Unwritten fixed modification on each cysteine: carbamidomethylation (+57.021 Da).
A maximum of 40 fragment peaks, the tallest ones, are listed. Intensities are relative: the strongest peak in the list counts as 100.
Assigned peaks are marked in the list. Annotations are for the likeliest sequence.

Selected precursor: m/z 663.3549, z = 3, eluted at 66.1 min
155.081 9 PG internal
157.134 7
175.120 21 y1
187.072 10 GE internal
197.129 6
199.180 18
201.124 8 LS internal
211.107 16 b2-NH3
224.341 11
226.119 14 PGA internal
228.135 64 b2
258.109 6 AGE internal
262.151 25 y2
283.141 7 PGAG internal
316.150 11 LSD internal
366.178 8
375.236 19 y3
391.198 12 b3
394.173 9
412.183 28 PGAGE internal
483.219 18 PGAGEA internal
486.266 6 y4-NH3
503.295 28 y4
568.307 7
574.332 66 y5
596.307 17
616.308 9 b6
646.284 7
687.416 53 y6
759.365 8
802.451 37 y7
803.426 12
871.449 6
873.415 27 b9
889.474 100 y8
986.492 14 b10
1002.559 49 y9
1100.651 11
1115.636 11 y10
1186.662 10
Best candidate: VQYPGAGEALLSDLAQLSR
Probability: 0.99
Lower-ranked matches: nothing close
Modifications: none
Formula: C87H142N24O29
Mass error: +2.7 ppm
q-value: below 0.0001
Taxon: Streptomyces peucetius
Precursor neutral mass: 1987.043 Da

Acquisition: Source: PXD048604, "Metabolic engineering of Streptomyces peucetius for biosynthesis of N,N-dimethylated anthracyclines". The sample is from Streptomyces peucetius subsp. caesius. The sample was digested using trypsin. The measurements used Q Exactive HF as the mass spectrometer and HCD for fragmentation.